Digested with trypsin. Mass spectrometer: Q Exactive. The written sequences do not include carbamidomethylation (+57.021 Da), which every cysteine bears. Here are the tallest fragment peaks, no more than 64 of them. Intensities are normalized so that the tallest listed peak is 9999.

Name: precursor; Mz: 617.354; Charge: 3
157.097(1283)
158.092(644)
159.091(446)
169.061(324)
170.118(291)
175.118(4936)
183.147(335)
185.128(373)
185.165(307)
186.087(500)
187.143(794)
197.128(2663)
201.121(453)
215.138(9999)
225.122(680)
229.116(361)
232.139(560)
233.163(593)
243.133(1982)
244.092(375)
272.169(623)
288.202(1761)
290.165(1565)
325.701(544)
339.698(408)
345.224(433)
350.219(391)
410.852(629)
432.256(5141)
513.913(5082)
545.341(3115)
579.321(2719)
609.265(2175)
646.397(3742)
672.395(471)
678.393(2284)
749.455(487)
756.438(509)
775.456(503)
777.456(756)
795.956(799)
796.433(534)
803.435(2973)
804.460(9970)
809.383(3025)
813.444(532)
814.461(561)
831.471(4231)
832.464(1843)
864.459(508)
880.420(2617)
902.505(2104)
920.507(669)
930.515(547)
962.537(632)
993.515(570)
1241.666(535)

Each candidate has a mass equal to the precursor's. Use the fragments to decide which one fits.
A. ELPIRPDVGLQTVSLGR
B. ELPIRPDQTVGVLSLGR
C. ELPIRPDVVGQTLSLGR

(C)

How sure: 99%
Fragment assignments: 215.138 -> a2, 804.460 -> y15^2, 432.256 -> y4, 175.118 -> y1, 831.471 -> y8, 646.397 -> y6, 545.341 -> y5, 803.435 -> b7-H2O, 579.321 -> internal PIRPD, 678.393 -> internal PIRPDV, 902.505 -> b8-H2O, 243.133 -> b2, 157.097 -> internal VG, 795.956 -> y15-NH3^2, 225.122 -> b2-H2O, 920.507 -> b8, 158.092 -> y1-NH3, 232.139 -> y2, 1241.666 -> y12, 813.444 -> y8-H2O, 756.438 -> y7-H2O, 186.087 -> internal GQ, 201.121 -> internal LS, 345.224 -> y3